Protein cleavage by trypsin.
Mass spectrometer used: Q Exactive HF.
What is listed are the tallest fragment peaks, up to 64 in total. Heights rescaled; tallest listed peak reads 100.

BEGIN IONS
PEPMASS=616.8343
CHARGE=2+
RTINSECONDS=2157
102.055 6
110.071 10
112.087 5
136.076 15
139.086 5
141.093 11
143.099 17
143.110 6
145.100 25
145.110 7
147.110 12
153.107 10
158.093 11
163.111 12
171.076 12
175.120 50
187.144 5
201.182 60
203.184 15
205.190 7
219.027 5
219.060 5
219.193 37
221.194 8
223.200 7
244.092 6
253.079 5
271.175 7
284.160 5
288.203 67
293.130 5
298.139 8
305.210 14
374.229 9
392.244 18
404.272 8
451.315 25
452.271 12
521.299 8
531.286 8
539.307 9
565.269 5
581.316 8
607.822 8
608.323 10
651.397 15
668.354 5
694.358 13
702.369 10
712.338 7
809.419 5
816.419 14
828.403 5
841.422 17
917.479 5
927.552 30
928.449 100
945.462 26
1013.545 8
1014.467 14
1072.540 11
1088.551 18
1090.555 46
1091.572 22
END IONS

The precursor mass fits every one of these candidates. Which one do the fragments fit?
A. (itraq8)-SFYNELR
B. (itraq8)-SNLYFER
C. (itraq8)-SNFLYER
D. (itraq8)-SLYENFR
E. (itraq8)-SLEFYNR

Selected: A, (itraq8)-SFYNELR. Matching b and y ions: 10 for A, 3 for B, 3 for C, 4 for D and 3 for E.

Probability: 99%
Ions assigned:
y1 +R 175.120
y2 +L 288.203
y4 +NE 531.286
y5 +Y 694.358
y6 +F 841.422
b1 +(itraq8)-S 392.244
b2 +F 539.307
b3 +Y 702.369
b4 +N 816.419
b5 +E 945.462
y1-NH3 158.093
y2-NH3 271.175
b2-H2O 521.299
b5-NH3 928.449
p-H2O++ 607.822
p-NH3++ 608.323
imm E 102.055
imm R-NH3 112.087
imm Y 136.076